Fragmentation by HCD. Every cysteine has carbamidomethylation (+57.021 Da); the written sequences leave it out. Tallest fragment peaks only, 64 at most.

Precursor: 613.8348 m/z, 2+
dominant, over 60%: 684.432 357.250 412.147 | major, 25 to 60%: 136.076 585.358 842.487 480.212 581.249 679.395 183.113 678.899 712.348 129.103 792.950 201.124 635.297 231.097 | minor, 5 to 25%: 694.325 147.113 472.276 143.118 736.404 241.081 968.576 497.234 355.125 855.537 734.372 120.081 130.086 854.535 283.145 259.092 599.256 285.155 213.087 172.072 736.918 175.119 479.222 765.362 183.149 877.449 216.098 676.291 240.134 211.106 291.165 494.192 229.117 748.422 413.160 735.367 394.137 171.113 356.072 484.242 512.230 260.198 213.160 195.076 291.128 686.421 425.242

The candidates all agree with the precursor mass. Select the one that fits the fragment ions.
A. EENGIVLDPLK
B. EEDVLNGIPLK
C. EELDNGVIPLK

Answer: A (EENGIVLDPLK).

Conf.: firm, 99%
Peak labels: y1-H2O 129.103, y1-NH3 130.086, y1 147.113, a2 231.097, b2-H2O 241.081, b2 259.092, y2 260.198, internal-NGI 285.155, b3-H2O 355.125, y3 357.250, b4-H2O 412.147, internal-VLDP 425.242, y4 472.276, y5 585.358, y6 684.432, y8 854.535, y9 968.576